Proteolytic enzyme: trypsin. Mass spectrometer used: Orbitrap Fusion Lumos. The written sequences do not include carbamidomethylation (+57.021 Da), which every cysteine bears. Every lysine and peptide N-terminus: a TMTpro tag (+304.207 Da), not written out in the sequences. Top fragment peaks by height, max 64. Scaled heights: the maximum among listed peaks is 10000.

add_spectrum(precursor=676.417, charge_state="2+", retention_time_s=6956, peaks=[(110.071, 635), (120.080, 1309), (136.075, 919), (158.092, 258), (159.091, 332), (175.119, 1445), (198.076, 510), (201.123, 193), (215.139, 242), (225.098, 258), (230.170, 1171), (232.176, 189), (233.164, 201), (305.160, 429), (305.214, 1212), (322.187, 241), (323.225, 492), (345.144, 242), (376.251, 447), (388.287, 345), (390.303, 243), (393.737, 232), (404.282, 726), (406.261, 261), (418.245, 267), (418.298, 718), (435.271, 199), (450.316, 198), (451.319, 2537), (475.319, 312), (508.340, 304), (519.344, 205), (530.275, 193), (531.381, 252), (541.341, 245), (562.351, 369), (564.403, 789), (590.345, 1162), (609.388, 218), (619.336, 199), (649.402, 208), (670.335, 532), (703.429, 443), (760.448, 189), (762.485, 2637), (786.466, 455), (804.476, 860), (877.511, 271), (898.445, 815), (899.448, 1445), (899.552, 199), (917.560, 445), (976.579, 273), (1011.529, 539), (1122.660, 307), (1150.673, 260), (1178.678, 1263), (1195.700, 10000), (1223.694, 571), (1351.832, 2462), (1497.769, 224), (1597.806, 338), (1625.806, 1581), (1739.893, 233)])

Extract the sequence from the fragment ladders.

Precursor (2+) at m/z 676.417: neutral mass 1350.819 Da.

The y ions, taken from the C-terminus, build up from water plus a proton (19.018):
y1 175.119: +156.101 = R
y2 322.187: +147.068 = F
y3 435.271: +113.084 = L/I
y5 649.402: +214.131 = a gap that may be L/I + T (this step gives no order)
y6 762.485: +113.083 = L/I
y7 877.511: +115.026 = D
y8 976.579: +99.068 = V
From: last y ion; to: whole peptide (MH+); difference: 375.25 = A with the terminal +304.21

b series, N-terminal end first, starting from the mass of a proton (1.007):
b1 376.251: +375.244 = A with the terminal +304.21
b2 475.319: +99.068 = V
b3 590.345: +115.026 = D
b4 703.429: +113.084 = L/I
b5 804.476: +101.047 = T
b6 917.560: +113.084 = L/I
Final b -> MH+ less water: 416.26 = residues left unassigned

Matched to AVDITLLFR, 1350.820 Da calc. Note that the steps do not separate L from I.

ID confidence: 0.99
Annotation: 120.08 immonium F, 158.09 y1-17, 175.12 y1, 305.16 y2-17, 305.21 intact tag, 322.19 y2, 376.25 b1, 418.25 y3-17, 435.27 y3, 475.32 b2, 562.35 a3, 590.35 b3, 649.40 y5, 703.43 b4, 762.49 y6, 786.47 b5-18, 804.48 b5, 877.51 y7, 899.55 b6-18, 917.56 b6, 976.58 y8, 1351.83 precursor